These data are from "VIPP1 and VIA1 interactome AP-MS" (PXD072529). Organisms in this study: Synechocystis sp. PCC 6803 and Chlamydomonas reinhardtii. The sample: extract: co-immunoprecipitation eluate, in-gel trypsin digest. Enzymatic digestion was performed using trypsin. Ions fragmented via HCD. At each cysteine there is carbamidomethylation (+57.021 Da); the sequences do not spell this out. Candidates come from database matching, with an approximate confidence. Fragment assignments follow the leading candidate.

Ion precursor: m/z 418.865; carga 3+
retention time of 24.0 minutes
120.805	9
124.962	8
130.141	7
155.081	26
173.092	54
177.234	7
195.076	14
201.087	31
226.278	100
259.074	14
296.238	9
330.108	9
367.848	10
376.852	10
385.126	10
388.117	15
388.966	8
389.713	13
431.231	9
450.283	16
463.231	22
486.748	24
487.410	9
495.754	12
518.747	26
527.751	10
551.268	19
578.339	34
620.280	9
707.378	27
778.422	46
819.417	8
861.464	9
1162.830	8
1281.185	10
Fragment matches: 450.283 is y3 | 578.339 is y4 | 707.378 is y5 | 778.422 is y6 | 389.713 is y6^2 | 463.231 is y7^2 | 527.751 is y8^2 | 201.087 is b2 | 431.231 is y7-CH4SO^2 | 495.754 is y8-CH4SO^2 | 518.747 is y8-H2O^2 | 173.092 is a2
First choice: AEEM[+15.9949]AEQFRK [very high]
Modified residues: oxidation on M4; Formula: C52H83N15O19S; Monoisotopic mass: 1253.5710 Da; Bond coverage: 6 of 9; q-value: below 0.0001; Source protein: Ribosomal protein S1 homologue (S1, Q70DX8); Residues: 399-408; Protein's organism: Chlamydomonas reinhardtii; Residues whose order the peaks leave open: A1-E2, F8-K10